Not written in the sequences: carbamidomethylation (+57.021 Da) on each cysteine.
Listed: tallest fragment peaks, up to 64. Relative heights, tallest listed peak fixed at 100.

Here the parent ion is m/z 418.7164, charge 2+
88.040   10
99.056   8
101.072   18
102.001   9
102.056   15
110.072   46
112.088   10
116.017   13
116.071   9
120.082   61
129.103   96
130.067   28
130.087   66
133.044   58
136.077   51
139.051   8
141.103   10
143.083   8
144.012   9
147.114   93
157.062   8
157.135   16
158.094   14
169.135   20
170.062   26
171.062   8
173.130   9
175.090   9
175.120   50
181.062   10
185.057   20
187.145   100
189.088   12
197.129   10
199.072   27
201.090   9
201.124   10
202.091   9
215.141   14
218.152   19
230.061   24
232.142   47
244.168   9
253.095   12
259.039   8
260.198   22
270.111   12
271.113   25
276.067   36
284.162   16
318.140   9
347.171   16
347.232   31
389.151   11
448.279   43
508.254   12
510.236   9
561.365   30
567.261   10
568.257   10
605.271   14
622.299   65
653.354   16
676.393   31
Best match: CDLTSLK
Certainty: 0.99
Also possible: -
Mods: only the fixed ones
Theoretical neutral mass: 835.4110 Da
Share of listed intensity explained: 34%
Observed mass: 835.418 Da
Order taken from the database: none
Ions assigned:
147.114: y1
260.198: y2
347.232: y3
448.279: y4
561.365: y5
676.393: y6
276.067: b2
389.151: b3
129.103: y1-H2O
130.087: y1-NH3
133.044: a1
88.040: imm D

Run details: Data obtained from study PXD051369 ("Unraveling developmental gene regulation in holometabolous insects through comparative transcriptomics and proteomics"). Organism: Bombyx mori. Conditions of this sample: material: whole animal; time: egg, freshly laid (white); stage: egg. Cleavage enzyme: trypsin. Fragmentation was carried out by HCD, with Orbitrap Exploris 480 as the instrument.